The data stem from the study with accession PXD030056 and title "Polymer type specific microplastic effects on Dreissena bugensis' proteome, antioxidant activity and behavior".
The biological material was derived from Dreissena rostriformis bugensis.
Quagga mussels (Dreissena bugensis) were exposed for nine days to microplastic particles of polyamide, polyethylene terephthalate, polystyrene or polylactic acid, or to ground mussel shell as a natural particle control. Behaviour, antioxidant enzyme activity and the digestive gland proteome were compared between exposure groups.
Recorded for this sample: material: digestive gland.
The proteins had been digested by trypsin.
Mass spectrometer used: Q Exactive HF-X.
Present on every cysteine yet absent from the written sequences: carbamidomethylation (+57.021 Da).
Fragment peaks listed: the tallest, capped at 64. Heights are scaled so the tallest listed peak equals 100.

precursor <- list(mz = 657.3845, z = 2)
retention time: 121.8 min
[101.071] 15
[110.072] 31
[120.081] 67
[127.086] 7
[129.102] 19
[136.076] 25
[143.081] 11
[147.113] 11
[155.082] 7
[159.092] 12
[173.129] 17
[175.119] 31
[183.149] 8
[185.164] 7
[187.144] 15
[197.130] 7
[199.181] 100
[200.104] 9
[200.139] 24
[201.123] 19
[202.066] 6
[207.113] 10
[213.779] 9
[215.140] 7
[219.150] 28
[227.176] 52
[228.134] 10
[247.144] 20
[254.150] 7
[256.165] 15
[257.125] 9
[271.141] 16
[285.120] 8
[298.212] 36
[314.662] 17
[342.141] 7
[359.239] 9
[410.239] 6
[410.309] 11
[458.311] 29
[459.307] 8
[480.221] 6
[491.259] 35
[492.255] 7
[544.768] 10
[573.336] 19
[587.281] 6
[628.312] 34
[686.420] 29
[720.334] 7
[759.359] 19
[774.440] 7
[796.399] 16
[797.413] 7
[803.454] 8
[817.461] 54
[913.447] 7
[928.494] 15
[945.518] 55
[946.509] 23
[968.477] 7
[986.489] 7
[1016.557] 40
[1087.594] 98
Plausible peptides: {"LIAAQMLDVAIR": 0.99}
Formula: C58H104N16O16S | Monoisotopic mass: 1312.7537 Da | Backbone bonds with an ion: 9 of 11
Fragment matches: 101.07 imm. Q | 143.08 internal AA | 175.12 y1 | 199.18 a2 | 200.10 internal AQ | 227.18 b2 | 256.17 internal IAA | 271.14 internal AAQ | 298.21 b3 | 359.24 y3 | 458.31 y4 | 573.34 y5 | 686.42 y6 | 817.46 y7 | 928.49 y8-NH3 | 945.52 y8 | 1016.56 y9 | 1087.59 y10